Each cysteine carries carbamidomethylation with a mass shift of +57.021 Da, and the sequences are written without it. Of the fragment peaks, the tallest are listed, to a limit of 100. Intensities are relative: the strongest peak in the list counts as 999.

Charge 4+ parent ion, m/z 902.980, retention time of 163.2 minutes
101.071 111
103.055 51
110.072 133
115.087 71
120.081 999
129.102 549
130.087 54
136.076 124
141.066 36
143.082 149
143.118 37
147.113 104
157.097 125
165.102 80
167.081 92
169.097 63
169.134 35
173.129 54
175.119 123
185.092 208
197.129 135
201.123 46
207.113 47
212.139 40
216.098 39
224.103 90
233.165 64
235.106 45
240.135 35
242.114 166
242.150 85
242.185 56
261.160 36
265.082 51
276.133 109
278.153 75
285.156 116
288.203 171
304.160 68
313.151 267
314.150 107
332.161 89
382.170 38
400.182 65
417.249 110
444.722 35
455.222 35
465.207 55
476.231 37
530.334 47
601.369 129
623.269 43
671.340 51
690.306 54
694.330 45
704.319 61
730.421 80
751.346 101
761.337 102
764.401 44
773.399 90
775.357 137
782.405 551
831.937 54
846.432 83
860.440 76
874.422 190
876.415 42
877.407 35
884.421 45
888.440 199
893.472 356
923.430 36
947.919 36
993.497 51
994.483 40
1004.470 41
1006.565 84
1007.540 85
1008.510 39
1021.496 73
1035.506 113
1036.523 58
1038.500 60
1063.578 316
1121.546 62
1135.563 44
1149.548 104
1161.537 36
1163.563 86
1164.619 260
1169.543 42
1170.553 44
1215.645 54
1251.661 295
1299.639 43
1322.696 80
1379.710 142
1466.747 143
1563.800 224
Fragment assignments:
115.087: AA-CO internal
120.081: immonium F
136.076: immonium Y
143.082: AA internal
157.097: PS-CO internal
167.081: PS-H2O internal
169.134: VP-CO internal
173.129: TV-CO internal
175.119: y1+
185.092: PS internal
197.129: VP internal
201.123: TV internal
216.098: SGA internal
224.103: PSG-H2O internal
233.165: LF-CO internal
242.114: PSG internal
242.150: AAV internal
261.160: LF internal
285.156: a3+
288.203: y2+
313.151: b3+
400.182: PSGAS internal
417.249: y3+
530.334: y4+
601.369: y5+
773.399: y15-H2O++
782.405: y15++
831.937: y16++
893.472: y7+
1006.565: y8+
1063.578: y9+
1164.619: y10+
1251.661: y11+
1322.696: y12+
1379.710: y13+
1466.747: y14+
1563.800: y15+
Plausible peptides: {"NPTVEVDLYTAKGLFRAAVPSGASTGIYEALELR": "99%"}
Modified residues: none | Molecular formula: C162H258N42O51 | Calculated mass: 3607.8886 Da | Intensity explained: 57% | Cleavages seen: 16 of 33

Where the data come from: The sample material stems from Homo sapiens. Recorded for this sample: material: peripheral blood mononuclear cells; treatment: inflammatory stimulation; extract: cytoplasmic protein fraction; method: Q Exactive, shotgun LC-MS/MS. Dissociation method: HCD.